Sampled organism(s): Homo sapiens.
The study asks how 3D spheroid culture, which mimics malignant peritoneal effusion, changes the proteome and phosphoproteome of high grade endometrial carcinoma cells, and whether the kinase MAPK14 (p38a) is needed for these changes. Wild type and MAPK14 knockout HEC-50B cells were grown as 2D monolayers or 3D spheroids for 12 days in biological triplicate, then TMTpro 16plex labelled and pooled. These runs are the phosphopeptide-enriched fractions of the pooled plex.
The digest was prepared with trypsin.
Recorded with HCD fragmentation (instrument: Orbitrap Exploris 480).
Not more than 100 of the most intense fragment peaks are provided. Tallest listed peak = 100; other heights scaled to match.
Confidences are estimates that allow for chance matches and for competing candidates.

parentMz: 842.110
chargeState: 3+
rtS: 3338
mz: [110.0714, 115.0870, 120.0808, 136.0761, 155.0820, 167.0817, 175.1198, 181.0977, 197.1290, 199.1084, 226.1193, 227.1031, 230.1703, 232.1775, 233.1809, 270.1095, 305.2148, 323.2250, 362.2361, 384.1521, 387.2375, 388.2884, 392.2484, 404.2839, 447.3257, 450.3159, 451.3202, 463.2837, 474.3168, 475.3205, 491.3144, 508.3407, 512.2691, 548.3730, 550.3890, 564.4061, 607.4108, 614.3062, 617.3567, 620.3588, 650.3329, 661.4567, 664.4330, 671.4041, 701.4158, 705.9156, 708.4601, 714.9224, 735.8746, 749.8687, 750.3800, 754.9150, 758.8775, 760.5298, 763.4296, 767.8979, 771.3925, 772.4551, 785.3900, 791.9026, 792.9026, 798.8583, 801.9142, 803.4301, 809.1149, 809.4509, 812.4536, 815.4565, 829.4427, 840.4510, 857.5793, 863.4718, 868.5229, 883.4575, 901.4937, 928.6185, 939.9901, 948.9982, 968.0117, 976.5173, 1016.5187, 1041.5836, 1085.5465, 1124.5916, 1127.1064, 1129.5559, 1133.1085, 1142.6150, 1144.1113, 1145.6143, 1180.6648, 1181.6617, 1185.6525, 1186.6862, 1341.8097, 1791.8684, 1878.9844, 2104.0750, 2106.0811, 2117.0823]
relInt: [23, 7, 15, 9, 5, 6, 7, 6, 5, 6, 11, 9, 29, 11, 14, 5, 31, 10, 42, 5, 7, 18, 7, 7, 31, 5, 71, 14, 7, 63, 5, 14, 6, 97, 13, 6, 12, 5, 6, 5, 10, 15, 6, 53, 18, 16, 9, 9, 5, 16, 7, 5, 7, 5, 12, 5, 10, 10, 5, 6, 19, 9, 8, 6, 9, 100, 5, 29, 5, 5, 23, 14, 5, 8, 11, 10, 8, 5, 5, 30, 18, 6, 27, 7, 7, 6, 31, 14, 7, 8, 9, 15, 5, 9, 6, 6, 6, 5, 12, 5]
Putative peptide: (+304.21)-GLPEAEDS(+79.97)PC(+57.02)RAPVLPK(+304.21) (confident)
Modified residues: a TMTpro tag on the N-terminus, phosphorylation on S8, carbamidomethylation on C10 and a TMTpro tag on K17
Calculated mass: 2523.3054 Da
Matched intensity: 54%
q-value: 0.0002
Protein: Retinoic acid-induced protein 1 (RAI1, Q7Z5J4)
Residues: 1006-1022
Taxon: Homo sapiens
Interpreted peaks: 451.32 y1 +K(+304.21), 548.37 y2 +P, 661.46 y3 +L, 760.53 y4 +V, 857.58 y5 +P, 928.62 y6 +A, 1341.81 y9 +PC(+57.02)R, 671.40 y9^2, 362.24 b1 +(+304.21)-G, 475.32 b2 +L, 701.42 b4 +PE, 772.46 b5 +A, 901.49 b6 +E, 1016.52 b7 +D, 798.86 b11^2, 705.92 y10-H3PO4^2, 763.43 y11-H3PO4^2, 863.47 y13-H3PO4^2, 976.52 y15-H3PO4^2, 1085.55 b8-H3PO4, 749.87 b11-H3PO4^2, 785.39 b12-H3PO4^2, 1878.98 b15-H3PO4, 939.99 b15-H3PO4^2, 447.33 a2, 809.45 prec-H3PO4^3, 197.13 internal PV, 199.11 internal PE-CO, 227.10 internal PE, 305.21 cleaved tag